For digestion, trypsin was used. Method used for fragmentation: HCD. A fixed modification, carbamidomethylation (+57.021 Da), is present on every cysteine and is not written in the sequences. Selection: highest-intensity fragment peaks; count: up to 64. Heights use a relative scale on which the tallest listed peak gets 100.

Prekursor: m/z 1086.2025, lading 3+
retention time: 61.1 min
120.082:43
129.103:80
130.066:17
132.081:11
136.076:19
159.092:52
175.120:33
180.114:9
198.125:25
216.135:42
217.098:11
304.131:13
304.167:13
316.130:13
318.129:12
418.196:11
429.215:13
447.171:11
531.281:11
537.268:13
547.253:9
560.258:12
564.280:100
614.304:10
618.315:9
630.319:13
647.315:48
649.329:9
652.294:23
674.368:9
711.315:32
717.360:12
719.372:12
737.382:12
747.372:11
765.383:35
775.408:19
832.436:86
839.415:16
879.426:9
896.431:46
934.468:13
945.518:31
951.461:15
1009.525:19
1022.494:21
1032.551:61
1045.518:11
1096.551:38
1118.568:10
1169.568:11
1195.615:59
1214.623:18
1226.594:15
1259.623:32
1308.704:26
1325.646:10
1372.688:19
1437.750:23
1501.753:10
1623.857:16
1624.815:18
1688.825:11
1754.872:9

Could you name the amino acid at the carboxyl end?
Arginine, R.

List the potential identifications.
{"FSSKSDIWAFGVLMWEIYSLGKM[Oxidation]PYER": "secure"}

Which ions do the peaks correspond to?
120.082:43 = Imm-F
129.103:80 = ?
130.066:17 = ?
132.081:11 = ?
136.076:19 = Imm-Y
159.092:52 = Imm-W
175.120:33 = y1
180.114:9 = ?
198.125:25 = SK-H2O internal
216.135:42 = SK internal
217.098:11 = b2-H2O
304.131:13 = b3-H2O
304.167:13 = y2
316.130:13 = WE internal
318.129:12 = MW internal
418.196:11 = SKSD internal
429.215:13 = WEI internal
447.171:11 = MWE internal
531.281:11 = ?
537.268:13 = b5
547.253:9 = y4-NH3
560.258:12 = LMWE internal
564.280:100 = y4
614.304:10 = ?
618.315:9 = ?
630.319:13 = y10(2+)
647.315:48 = y5-CH4SO
649.329:9 = ?
652.294:23 = b6
674.368:9 = ?
711.315:32 = y5
717.360:12 = ?
719.372:12 = ?
737.382:12 = a7
747.372:11 = b7-H2O
765.383:35 = b7
775.408:19 = y6-CH4SO
832.436:86 = y7-CH4SO
839.415:16 = y6
879.426:9 = ?
896.431:46 = y7
934.468:13 = ?
945.518:31 = y8-CH4SO
951.461:15 = b8
1009.525:19 = y8
1022.494:21 = b9
1032.551:61 = y9-CH4SO
1045.518:11 = ?
1096.551:38 = y9
1118.568:10 = ?
1169.568:11 = b10
1195.615:59 = y10-CH4SO
1214.623:18 = ?
1226.594:15 = b11
1259.623:32 = y10
1308.704:26 = y11-CH4SO
1325.646:10 = b12
1372.688:19 = y11
1437.750:23 = y12-CH4SO
1501.753:10 = y12
1623.857:16 = ?
1624.815:18 = ?
1688.825:11 = ?
1754.872:9 = y14-CH4SO

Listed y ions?
y1, y2, y4, y5, y6, y7, y8, y9, y10, y11 and y12.

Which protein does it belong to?
Tyrosine-protein kinase BTK (BTK, Q06187), residues 574 to 600.

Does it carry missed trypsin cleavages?
2 altogether: after K4 and K22.